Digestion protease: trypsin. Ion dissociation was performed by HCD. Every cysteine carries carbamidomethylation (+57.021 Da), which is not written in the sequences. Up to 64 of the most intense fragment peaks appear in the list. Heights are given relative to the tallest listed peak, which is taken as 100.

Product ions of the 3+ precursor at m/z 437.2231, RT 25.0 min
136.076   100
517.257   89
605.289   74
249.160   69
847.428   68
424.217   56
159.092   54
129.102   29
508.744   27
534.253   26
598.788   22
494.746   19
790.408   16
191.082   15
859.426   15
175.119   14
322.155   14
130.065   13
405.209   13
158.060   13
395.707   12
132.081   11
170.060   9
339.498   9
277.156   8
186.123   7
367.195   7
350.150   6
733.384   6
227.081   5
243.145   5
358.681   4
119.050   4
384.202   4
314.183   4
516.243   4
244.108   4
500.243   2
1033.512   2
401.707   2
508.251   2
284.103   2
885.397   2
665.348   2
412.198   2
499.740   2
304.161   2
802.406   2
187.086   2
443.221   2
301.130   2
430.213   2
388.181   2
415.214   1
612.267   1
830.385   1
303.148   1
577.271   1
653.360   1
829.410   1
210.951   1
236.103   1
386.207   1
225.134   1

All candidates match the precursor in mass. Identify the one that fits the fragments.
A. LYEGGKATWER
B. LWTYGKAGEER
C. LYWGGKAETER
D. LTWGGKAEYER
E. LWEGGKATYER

C, namely LYWGGKAETER. Totals of matched b and y ions: 10 for A, 3 for B, 17 for C, 3 for D and 4 for E.

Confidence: high
Assignments:
136.076: Y immonium
159.092: W immonium
175.119: y1
186.123: int(GK)
243.145: int(GGK)
244.108: int(WG)
249.160: a2
277.156: b2
301.130: int(WGG)
303.148: y5 2+
304.161: y2
314.183: int(GGKA)
322.155: int(YW-CO)
350.150: int(YW)
358.681: y6-NH3 2+
367.195: y6 2+
386.207: int(GKAE)
388.181: y3-NH3
395.707: y7 2+
405.209: y3
415.214: y8-H2O 2+
424.217: y8 2+
494.746: b9-H2O 2+
508.251: y9-H2O 2+
508.744: y9-NH3 2+
516.243: y4-H2O
517.257: y9 2+
534.253: y4
577.271: b5
598.788: y10 2+
605.289: y5
733.384: y6
790.408: y7
829.410: y8-H2O
847.428: y8
1033.512: y9